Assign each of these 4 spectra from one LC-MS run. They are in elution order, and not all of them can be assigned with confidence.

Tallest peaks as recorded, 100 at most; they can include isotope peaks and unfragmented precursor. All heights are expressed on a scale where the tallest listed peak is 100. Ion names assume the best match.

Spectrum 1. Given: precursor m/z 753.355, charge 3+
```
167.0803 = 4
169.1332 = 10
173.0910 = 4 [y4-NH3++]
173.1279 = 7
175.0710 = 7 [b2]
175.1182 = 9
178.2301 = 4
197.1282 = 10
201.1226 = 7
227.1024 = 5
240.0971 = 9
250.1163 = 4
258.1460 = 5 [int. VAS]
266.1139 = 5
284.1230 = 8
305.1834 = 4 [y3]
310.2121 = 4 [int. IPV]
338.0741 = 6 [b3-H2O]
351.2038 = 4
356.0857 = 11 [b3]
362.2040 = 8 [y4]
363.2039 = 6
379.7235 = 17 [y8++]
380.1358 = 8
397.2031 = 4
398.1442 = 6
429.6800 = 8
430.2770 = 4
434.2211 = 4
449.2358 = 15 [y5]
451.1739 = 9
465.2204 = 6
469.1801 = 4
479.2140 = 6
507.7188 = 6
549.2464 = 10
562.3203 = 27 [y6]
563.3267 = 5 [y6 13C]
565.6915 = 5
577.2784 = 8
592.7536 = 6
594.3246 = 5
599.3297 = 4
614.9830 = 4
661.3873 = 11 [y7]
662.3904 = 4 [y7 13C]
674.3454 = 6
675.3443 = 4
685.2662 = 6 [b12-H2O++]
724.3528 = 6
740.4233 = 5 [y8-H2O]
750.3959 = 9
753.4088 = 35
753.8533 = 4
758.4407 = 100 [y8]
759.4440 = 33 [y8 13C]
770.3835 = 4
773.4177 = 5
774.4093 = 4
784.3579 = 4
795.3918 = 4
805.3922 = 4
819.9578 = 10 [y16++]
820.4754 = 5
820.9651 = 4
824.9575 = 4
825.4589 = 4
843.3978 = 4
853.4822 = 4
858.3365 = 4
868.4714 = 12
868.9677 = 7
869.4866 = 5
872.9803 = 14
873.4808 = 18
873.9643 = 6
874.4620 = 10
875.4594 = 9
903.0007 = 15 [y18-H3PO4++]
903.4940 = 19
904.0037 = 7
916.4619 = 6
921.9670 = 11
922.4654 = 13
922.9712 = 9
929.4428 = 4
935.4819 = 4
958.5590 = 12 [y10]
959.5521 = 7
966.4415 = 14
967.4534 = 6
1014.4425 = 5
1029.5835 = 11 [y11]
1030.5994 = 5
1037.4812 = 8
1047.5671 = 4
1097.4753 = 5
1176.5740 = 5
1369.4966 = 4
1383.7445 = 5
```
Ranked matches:
- SST[Phospho]PS[Phospho]PERQVASIPVLSGGTK - 0.85
- S[Phospho]STPS[Phospho]PERQVASIPVLSGGTK - 0.05
The peaks do not settle the modification site.

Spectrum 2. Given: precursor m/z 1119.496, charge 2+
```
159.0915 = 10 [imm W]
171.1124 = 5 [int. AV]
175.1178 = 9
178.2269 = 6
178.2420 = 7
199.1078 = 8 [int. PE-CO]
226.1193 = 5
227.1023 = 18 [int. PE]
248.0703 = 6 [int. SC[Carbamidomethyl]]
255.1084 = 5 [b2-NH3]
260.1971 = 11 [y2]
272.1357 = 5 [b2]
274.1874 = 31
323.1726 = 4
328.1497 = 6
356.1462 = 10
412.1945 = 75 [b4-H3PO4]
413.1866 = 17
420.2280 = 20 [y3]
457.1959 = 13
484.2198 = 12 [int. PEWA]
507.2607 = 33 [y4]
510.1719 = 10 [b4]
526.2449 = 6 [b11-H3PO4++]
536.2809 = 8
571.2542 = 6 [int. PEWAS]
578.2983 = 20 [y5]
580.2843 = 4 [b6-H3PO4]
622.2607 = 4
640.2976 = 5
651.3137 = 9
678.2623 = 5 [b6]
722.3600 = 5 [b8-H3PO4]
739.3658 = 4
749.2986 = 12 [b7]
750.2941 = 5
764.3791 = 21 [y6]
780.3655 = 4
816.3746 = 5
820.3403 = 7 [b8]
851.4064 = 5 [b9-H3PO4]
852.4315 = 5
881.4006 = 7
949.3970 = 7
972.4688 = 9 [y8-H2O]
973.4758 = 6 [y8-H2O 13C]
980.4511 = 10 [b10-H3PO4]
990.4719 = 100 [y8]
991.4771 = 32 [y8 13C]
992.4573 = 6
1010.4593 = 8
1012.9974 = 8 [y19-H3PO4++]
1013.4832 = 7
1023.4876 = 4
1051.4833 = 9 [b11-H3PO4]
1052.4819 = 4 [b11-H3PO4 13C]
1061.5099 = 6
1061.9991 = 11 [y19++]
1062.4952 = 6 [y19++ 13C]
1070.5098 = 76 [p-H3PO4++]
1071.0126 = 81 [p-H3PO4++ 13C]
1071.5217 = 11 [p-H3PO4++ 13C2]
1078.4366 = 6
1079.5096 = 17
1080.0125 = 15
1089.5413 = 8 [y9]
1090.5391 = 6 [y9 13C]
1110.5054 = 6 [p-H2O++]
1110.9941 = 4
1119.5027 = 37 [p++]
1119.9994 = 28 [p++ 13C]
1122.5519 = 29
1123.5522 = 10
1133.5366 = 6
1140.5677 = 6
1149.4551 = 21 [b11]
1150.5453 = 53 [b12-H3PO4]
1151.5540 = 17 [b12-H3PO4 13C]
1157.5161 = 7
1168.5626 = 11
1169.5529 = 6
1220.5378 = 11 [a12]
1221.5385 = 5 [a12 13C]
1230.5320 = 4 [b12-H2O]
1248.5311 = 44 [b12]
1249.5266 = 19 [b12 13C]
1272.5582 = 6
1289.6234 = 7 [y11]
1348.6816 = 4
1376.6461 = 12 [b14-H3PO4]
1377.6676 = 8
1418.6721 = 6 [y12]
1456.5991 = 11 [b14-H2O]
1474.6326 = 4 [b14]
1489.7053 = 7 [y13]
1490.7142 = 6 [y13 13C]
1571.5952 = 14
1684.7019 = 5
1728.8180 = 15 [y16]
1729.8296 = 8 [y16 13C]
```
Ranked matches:
- DRAS[Phospho]PAAAEEAVPEWASC[Carbamidomethyl]LK - 0.99

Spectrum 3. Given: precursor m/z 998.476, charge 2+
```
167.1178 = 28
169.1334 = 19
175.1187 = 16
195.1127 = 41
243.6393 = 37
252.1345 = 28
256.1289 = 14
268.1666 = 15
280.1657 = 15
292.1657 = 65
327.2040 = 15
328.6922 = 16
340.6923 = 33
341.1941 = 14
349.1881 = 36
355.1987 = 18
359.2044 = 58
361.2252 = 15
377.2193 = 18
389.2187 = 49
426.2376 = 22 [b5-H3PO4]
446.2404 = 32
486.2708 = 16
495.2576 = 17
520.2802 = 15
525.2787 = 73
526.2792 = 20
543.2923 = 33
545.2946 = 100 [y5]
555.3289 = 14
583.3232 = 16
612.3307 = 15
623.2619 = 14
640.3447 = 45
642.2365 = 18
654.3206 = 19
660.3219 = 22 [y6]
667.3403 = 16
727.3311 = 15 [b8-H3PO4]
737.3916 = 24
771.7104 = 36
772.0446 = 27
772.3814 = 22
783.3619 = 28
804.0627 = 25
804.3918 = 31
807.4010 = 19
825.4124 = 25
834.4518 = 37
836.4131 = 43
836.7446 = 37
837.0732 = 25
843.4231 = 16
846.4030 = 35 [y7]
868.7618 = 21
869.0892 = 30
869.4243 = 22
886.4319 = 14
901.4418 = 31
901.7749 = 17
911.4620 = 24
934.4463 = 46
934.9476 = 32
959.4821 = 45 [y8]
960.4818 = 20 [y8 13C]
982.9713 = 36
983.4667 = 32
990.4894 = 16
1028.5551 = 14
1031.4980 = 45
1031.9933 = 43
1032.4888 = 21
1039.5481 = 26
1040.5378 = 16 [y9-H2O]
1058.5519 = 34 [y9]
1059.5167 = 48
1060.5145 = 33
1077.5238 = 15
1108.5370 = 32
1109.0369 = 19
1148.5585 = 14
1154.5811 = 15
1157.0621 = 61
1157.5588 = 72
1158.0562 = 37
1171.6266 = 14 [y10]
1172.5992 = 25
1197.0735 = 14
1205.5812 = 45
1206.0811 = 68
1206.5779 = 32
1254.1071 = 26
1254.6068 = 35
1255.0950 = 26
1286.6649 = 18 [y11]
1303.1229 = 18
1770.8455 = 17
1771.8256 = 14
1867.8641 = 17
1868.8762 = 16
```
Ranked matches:
- IS[Phospho]VGSDADLVIWDPDSVK - 0.50
- ISVGS[Phospho]DADLVIWDPDSVK - 0.40
The peaks do not settle the modification site.

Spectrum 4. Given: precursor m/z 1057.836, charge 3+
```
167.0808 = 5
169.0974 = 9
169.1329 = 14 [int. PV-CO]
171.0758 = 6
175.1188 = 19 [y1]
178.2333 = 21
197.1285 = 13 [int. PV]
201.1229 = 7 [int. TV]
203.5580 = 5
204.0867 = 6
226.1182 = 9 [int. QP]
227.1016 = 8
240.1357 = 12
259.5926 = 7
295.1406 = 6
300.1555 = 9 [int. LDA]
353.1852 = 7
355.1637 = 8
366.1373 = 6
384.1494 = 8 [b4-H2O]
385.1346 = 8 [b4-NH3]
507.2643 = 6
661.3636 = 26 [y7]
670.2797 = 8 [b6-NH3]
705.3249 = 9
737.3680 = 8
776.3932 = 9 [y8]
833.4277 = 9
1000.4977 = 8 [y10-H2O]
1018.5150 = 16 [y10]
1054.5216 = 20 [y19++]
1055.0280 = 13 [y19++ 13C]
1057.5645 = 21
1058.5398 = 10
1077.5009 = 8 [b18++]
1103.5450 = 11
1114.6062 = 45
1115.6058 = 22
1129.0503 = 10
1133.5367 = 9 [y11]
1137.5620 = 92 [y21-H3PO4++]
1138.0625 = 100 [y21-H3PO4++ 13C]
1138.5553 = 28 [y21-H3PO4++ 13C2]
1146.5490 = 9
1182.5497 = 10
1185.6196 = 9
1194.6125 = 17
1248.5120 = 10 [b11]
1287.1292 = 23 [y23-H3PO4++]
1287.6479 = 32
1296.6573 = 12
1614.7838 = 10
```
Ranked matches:
- QDGTVWIPS[Phospho]PSRQPVFYDELDAASGSLR - 0.90

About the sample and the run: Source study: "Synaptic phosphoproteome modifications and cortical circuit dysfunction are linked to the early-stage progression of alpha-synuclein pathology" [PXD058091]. Species: Mus musculus. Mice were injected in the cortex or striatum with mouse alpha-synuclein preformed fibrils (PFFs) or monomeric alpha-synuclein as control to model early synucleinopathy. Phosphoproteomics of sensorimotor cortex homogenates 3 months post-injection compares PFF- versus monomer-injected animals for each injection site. Sample details: strain: C57; material: sensorimotor cortex homogenate; treatment: monomeric alpha-synuclein (control); time: 3 months post-injection; extract: phosphopeptide enrichment (PolyMAC). The peptides come from proteins digested with trypsin. Measured on Orbitrap Fusion Lumos (HCD).